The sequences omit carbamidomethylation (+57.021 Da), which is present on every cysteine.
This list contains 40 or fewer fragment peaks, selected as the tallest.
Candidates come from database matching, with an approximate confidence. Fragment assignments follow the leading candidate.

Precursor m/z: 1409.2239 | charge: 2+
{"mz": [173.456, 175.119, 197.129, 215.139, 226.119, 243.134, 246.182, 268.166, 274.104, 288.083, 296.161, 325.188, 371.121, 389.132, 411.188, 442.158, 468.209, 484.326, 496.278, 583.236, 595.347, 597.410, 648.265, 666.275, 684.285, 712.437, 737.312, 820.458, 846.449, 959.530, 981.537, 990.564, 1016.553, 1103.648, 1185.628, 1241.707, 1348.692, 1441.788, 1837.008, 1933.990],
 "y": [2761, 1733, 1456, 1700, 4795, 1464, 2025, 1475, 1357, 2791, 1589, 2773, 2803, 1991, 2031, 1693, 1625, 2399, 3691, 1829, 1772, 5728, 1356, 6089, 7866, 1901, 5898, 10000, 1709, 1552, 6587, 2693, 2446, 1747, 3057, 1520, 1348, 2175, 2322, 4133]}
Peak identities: y2 at 246.182, y4 at 496.278, y5 at 595.347, y7 at 820.458, y9 at 990.564, y10 at 1103.648, b3 at 296.161, b4 at 411.188, b5 at 468.209, b6 at 583.236, b7 at 684.285, y18-NH3++ at 959.530, b7-H2O at 666.275, b8-H2O at 737.312, a3 at 268.166, internal PQ at 226.119, internal GDT at 274.104, internal DGD at 288.083, internal PQV at 325.188, internal DGDT at 389.132
Best candidate: [-17.0265]-QAIDGDTAQVGPQIAEHLGLPQVSYVK
Confidence: fairly confident, 90%
PTMs: cyclisation to pyroglutamate on the N-terminus
Theoretical neutral mass: 2816.4345 Da
Error: -0.4 ppm
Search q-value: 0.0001
Protein's organism: Fusobacterium nucleatum
Measured neutral mass: 2816.433 Da

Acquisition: The sample analysed here came from Fusobacterium nucleatum subsp. nucleatum ATCC 23726. Conditions of this sample: strain: ATCC 23726; material: cells; genome: NZ_CP028109.1. Digestion: trypsin. Acquisition details: instrument Orbitrap Fusion, fragmentation HCD.